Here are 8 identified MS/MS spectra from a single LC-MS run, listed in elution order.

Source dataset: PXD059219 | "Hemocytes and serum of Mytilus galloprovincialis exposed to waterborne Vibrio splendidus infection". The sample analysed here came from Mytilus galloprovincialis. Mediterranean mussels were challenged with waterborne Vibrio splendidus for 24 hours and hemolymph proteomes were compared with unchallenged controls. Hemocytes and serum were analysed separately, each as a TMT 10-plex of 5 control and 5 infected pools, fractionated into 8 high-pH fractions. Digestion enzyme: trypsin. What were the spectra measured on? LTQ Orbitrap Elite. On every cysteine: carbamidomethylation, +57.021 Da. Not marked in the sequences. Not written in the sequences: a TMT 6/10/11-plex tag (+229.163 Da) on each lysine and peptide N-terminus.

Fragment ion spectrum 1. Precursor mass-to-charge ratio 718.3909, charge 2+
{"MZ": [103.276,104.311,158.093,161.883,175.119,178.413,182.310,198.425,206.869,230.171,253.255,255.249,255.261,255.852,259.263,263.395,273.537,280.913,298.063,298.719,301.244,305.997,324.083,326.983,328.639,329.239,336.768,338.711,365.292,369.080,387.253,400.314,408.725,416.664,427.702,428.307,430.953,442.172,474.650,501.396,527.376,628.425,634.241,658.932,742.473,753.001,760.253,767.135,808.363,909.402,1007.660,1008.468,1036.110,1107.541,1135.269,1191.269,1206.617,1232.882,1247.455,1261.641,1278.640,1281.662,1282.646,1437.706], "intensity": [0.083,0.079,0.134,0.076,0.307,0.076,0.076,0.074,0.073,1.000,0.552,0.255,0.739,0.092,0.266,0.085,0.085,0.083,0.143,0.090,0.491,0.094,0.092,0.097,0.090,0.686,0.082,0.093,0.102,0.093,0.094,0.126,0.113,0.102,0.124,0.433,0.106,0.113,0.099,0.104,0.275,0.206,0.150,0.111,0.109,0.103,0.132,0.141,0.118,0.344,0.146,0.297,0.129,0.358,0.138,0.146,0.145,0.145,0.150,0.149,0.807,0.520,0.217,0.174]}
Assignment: VVVTGGGGGSSSSR
Chance of being right: 90%
Assigned peaks: y1 = 175.119; y10 = 808.363; y11 = 909.402; y12 = 1008.468; y13 = 1107.541; b1 = 329.239; b2 = 428.307; b3 = 527.376; b4 = 628.425; b6 = 742.473; y1-NH3 = 158.093; a1 = 301.244; a2 = 400.314; intact tag = 230.171

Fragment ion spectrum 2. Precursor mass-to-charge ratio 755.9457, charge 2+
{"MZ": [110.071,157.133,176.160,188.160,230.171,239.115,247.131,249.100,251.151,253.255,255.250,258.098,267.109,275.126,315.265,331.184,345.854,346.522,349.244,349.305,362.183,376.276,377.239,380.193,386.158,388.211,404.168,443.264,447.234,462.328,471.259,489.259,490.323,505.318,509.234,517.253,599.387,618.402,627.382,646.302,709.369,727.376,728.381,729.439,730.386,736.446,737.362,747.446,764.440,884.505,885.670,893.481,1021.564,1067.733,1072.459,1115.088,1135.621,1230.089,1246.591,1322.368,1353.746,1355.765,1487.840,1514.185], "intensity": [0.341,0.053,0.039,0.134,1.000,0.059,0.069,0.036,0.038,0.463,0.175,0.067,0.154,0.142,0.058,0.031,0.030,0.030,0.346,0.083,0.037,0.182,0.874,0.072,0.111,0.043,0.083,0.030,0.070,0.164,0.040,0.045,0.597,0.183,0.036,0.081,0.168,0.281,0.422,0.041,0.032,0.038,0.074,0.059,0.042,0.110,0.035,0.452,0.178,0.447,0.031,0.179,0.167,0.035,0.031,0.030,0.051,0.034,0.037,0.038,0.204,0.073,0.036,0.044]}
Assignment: FIHHEIEK
Chance of being right: 99%
Assigned peaks: y1 = 376.276; y2 = 505.318; y3 = 618.402; y4 = 747.446; y5 = 884.505; y6 = 1021.564; b1 = 377.239; b2 = 490.323; b3 = 627.382; b4 = 764.440; b5 = 893.481; y4-H2O = 729.439; a1 = 349.244; a2 = 462.328; a3 = 599.387; a4 = 736.446; int(HE-CO) = 239.115; int(HH-CO) = 247.131; int(HE-H2O) = 249.100; int(IH) = 251.151; int(HE) = 267.109; int(HH) = 275.126; int(HEI-H2O) = 362.183; int(HEI) = 380.193; int(HHE-H2O) = 386.158; int(IHH) = 388.211; int(HHE) = 404.168; int(HEIE) = 509.234; int(IHHE) = 517.253; imm(H) = 110.071; intact tag = 230.171

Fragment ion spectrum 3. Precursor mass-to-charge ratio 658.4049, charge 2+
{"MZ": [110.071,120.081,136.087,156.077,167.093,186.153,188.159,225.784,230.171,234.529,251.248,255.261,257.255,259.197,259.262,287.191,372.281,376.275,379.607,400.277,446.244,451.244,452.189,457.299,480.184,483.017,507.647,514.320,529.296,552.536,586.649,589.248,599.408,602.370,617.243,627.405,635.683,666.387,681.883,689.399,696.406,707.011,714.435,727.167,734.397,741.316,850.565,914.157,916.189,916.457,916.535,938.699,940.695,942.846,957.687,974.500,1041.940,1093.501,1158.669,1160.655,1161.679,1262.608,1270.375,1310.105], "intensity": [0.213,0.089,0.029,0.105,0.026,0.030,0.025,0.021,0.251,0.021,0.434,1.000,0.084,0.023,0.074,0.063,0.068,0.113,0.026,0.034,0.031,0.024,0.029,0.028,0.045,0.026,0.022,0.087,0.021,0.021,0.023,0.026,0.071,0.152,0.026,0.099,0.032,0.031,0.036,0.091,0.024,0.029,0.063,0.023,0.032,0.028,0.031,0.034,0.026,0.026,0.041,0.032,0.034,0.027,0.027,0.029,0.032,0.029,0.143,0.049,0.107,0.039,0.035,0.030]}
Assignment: GLGGLSPEK
Chance of being right: 99%
Assigned peaks: y1 = 376.275; y3 = 602.370; y4 = 689.399; y7 = 916.535; b1 = 287.191; b2 = 400.277; b3 = 457.299; b4 = 514.320; b5 = 627.405; b6 = 714.435; a1 = 259.197; a2 = 372.281; a5 = 599.408; intact tag = 230.171

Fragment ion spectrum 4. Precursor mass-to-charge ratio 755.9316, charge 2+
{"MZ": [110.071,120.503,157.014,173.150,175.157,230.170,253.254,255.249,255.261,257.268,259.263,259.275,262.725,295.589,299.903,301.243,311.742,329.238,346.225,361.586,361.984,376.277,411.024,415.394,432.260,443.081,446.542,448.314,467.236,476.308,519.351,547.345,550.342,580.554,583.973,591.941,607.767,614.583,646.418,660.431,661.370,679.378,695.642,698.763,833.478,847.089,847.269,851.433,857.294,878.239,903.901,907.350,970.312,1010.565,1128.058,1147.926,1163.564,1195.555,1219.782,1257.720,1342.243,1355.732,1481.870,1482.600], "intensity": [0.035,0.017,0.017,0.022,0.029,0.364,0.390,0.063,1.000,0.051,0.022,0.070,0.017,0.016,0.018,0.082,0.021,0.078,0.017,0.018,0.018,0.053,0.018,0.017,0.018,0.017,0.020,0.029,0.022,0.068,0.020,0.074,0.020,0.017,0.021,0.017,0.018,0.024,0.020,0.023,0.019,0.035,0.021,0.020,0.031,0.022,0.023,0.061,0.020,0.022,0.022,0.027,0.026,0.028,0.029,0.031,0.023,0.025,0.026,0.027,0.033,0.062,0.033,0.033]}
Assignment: VFAIGDESSK
Chance of being right: 99%
Assigned peaks: y1 = 376.277; y3 = 550.342; y4 = 679.378; y6 = 851.433; b1 = 329.238; b2 = 476.308; b3 = 547.345; b4 = 660.431; y4-H2O = 661.370; a1 = 301.243; a2 = 448.314; a3 = 519.351; intact tag = 230.170

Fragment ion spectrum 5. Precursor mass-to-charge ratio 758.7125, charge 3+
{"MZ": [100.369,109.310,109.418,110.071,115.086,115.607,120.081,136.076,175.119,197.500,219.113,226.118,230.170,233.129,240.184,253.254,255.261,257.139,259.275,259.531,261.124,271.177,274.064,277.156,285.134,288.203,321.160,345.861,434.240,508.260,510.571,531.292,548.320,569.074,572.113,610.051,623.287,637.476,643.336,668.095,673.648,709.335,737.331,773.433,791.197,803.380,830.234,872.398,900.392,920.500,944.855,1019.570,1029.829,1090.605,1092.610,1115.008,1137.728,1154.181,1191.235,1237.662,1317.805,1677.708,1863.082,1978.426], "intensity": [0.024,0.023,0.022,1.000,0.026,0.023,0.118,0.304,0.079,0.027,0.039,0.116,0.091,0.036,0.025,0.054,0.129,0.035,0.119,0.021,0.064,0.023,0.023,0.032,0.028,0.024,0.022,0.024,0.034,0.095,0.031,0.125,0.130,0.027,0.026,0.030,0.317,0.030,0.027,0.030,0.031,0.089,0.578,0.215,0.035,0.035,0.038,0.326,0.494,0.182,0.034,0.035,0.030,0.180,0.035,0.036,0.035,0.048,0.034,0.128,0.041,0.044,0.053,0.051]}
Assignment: YDDNYHFAVFPQPYLR
Chance of being right: 99%
Assigned peaks: y1 = 175.119; y2 = 288.203; y4 = 548.320; y6 = 773.433; y7 = 920.500; y8 = 1019.570; y9 = 1090.605; b2 = 508.260; b3 = 623.287; b4 = 737.331; b5 = 900.392; y2-NH3 = 271.177; y3-NH3 = 434.240; y4-NH3 = 531.292; a4 = 709.335; a5 = 872.398; int(FA) = 219.113; int(PQ) = 226.118; int(PY-CO) = 233.129; int(HF-CO) = 257.139; int(PY) = 261.124; int(YL) = 277.156; int(HF) = 285.134; imm(H) = 110.071; imm(F) = 120.081; imm(Y) = 136.076; intact tag = 230.170

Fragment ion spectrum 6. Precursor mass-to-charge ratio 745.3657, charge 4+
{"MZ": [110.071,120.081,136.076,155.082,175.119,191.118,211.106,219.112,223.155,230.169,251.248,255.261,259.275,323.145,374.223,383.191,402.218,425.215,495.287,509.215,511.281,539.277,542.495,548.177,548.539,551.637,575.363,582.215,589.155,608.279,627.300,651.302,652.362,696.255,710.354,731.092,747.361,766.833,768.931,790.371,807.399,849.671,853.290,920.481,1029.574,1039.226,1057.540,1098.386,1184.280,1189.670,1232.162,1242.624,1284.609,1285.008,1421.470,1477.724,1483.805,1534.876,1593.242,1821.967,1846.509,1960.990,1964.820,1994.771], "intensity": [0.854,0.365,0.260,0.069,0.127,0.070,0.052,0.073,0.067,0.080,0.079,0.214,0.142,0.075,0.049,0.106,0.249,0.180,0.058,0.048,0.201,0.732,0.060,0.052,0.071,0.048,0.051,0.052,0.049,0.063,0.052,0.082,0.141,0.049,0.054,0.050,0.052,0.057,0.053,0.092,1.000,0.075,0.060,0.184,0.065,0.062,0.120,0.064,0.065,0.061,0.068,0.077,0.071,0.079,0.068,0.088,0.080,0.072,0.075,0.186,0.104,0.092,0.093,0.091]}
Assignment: DGHINGNEFAAFYANAHIPGLDYSR
Chance of being right: 90%
Assigned peaks: y1 = 175.119; y3 = 425.215; y6 = 710.354; y7 = 807.399; y8 = 920.481; y9 = 1057.540; y11 = 1242.624; b2 = 402.218; b3 = 539.277; b4 = 652.362; b10 = 1284.609; y7-NH3 = 790.371; a2 = 374.223; a3 = 511.281; int(PG) = 155.082; int(FA-CO) = 191.118; int(FA) = 219.112; int(NAH) = 323.145; int(PGLD) = 383.191; imm(H) = 110.071; imm(F) = 120.081; imm(Y) = 136.076; intact tag = 230.169

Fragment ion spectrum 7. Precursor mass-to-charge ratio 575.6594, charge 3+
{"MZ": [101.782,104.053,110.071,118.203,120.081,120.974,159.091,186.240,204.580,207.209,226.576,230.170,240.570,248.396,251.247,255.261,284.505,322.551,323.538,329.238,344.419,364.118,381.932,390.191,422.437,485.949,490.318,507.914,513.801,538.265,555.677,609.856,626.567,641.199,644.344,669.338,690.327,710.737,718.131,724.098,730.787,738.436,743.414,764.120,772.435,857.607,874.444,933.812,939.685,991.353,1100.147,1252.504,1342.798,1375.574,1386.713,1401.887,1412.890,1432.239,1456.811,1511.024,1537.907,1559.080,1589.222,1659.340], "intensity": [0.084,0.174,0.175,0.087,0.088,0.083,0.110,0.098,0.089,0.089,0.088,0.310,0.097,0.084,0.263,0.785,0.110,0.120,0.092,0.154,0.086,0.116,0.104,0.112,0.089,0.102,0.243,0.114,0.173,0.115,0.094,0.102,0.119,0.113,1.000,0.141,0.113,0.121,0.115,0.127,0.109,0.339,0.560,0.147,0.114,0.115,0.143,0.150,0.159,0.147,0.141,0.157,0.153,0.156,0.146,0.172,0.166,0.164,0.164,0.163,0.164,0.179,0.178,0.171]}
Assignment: VAEDVMLTFNK
Chance of being right: 98%
Assigned peaks: y2 = 490.318; y4 = 738.436; b1 = 329.238; b4 = 644.344; b5 = 743.414; b6 = 874.444; imm(M) = 104.053; imm(F) = 120.081; intact tag = 230.170

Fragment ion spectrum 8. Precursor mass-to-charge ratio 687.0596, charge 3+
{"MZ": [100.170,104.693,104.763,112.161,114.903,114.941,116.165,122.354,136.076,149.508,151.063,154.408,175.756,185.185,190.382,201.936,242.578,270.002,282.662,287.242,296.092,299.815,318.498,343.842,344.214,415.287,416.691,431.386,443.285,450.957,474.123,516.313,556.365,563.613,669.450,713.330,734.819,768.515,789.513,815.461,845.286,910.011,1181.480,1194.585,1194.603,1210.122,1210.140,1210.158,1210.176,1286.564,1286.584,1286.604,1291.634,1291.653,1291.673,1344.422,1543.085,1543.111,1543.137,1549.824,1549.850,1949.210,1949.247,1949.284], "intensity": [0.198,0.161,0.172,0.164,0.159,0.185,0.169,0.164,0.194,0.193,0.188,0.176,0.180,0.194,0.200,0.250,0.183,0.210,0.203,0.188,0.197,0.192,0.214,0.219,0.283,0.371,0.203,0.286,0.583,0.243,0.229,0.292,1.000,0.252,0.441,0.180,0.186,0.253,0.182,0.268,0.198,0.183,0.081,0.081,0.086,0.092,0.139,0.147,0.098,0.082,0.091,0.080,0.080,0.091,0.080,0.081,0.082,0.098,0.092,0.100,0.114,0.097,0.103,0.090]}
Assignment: NVLLVPSYEALDELVR
Chance of being right: 99%
Assigned peaks: y4 = 516.313; y7 = 815.461; y10 = 1194.603; y11 = 1291.653; b1 = 344.214; b2 = 443.285; b3 = 556.365; b4 = 669.450; b5 = 768.515; a2 = 415.287; imm(Y) = 136.076